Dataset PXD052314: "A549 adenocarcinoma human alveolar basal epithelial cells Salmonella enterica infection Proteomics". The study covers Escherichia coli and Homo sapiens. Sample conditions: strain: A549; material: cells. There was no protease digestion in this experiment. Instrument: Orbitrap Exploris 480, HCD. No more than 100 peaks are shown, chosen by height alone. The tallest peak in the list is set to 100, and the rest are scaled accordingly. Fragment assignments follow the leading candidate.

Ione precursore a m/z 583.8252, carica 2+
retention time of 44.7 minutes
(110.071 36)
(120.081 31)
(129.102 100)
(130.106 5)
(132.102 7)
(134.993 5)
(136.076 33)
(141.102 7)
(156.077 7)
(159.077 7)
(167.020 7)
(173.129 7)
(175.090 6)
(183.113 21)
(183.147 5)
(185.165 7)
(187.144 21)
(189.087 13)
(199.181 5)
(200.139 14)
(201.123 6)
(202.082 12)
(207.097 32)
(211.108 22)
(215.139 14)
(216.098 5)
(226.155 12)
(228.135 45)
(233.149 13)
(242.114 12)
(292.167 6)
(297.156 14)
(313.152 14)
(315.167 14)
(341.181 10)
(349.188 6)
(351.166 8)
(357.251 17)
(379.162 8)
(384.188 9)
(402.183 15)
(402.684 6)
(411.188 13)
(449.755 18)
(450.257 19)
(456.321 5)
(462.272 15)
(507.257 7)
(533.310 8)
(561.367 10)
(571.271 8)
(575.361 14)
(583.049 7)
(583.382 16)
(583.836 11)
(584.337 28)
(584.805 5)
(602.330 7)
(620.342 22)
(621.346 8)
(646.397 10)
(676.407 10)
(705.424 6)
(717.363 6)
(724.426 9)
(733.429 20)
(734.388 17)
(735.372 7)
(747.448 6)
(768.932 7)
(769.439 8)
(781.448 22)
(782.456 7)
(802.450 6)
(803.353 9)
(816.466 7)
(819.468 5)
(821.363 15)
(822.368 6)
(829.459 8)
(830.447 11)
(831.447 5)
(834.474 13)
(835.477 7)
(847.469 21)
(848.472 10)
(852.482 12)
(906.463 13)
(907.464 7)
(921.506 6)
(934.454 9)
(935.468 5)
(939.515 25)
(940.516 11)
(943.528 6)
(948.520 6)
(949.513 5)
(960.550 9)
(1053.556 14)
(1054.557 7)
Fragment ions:
y2 +TS 207.097
y5 +KIL 561.367
y6 +Y 724.426
y7 +G 781.448
y8 +A 852.482
y9 +S 939.515
y10 +N 1053.556
b2 +IN 228.135
b3 +S 315.167
b7 734.388
b8 +I 847.469
b9 +L 960.550
y2-H2O 189.087
y8-H2O 834.474
y9-H2O 921.506
b2-NH3 211.108
b3-H2O 297.156
b7-NH3 717.363
b8-H2O 829.459
b8-NH3 830.447
b9-NH3 943.528
a2 200.139
int. SAG 216.098
int. GYK 349.188
int. SAGY 379.162
int. KILT 456.321
int. GYKI 462.272
immonium Y 136.076
y7 M+1 782.456
b8-NH3 M+1 831.447
y8-H2O M+1 835.477
b8 M+1 848.472
y9 M+1 940.516
y10 M+1 1054.557
ID: INSAGYKILTS, firm, 99%
PTMs: none
Molecular formula: C52H87N13O17
Monoisotopic mass: 1165.6343 Da
Mass error: +1.3 ppm
Share of listed intensity explained: 37%
Bonds covered: 9 of 10
Protein's organism: Homo sapiens
Neutral mass: 1165.636 Da